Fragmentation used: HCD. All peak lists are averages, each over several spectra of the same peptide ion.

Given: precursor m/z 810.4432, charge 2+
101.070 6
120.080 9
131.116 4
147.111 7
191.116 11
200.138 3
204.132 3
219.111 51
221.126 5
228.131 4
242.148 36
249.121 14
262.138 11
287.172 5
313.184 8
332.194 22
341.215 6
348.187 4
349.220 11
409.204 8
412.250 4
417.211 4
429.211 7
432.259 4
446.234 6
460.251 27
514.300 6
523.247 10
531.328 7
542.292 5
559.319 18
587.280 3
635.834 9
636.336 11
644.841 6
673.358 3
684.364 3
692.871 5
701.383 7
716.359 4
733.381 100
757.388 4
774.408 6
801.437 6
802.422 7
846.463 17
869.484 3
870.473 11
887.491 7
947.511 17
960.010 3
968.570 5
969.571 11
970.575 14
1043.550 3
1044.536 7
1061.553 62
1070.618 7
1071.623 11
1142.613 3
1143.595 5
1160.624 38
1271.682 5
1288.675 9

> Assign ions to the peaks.
147.111 y1; 262.138 y2; 409.204 y3; 523.247 y4; 636.336 y5; 733.381 y6; 846.463 y7; 947.511 y8; 1061.553 y9; 1160.624 y10; 1288.675 y11; 644.841 y11^2; 701.383 y12^2; 219.111 b2; 332.194 b3; 460.251 b4; 559.319 b5; 673.358 b6; 774.408 b7; 887.491 b8; 716.359 y6-NH3; 1043.550 y9-H2O; 1044.536 y9-NH3; 1142.613 y10-H2O; 1143.595 y10-NH3; 635.834 y11-H2O^2; 692.871 y12-NH3^2; 542.292 b5-NH3; 757.388 b7-NH3; 869.484 b8-H2O; 191.116 a2; 432.259 a4; 531.328 a5; 801.437 precursor-H2O^2; 200.138 int. QV-CO; 228.131 int. QV; 242.148 int. LQ; 313.184 int. ALQ; 341.215 int. LQV; 412.250 int. ALQV; 587.280 int. PLNFD; 101.070 immonium Q; 120.080 immonium F

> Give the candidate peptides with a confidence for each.
FALQVNTLPLNFDK
Reliability: 99%

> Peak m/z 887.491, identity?
m/z 887.491 = b8; the first 8 residues (FALQVNTL), charge 1+.

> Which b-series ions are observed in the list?
b2, b3, b4, b5, b6, b7 and b8.